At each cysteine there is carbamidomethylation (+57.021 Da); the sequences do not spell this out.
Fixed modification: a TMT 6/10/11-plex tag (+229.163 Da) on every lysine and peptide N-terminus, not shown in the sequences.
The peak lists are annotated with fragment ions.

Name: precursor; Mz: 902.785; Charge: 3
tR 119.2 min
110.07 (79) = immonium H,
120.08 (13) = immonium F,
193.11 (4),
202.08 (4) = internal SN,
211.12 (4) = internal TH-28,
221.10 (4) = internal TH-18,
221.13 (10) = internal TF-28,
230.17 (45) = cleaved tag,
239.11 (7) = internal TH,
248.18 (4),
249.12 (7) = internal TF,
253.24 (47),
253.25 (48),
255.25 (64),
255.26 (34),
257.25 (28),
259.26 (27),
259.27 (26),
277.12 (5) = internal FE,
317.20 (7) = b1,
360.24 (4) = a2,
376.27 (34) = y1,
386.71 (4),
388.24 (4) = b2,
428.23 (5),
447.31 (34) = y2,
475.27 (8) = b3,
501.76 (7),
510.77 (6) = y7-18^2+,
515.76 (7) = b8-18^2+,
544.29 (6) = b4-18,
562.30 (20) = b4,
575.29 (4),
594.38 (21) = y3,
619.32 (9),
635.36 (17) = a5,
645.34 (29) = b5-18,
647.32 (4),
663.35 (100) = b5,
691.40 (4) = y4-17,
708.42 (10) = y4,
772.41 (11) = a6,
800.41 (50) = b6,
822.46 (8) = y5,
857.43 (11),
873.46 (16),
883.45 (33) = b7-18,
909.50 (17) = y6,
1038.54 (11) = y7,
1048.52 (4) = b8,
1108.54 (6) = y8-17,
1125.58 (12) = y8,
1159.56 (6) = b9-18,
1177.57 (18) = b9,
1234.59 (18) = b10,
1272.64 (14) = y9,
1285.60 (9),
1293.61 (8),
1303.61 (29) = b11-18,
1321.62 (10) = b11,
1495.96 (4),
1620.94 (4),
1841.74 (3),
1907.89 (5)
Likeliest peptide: SASSTHTFEGSIFSESNNFAK
Confidence: 0.99
Modifications: only the fixed ones; Explained intensity: 66%; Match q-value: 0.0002; Source protein: VWFD domain-containing protein (MGAL_10B075027, A0A8B6DL53); Taxon: Mytilus galloprovincialis; Order taken from the database: T7-F8

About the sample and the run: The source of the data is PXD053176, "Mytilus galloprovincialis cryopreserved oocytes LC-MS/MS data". Origin (species): Mytilus galloprovincialis. Sample conditions: material: oocytes; multiplexed conditions: seawater control, DMSO 1.5 M, ethylene glycol 1.5 M, each cryoprotectant with flash freezing or monitored slow freezing; fraction: 7. The protease used was trypsin. Instrument for these spectra: LTQ Orbitrap Elite.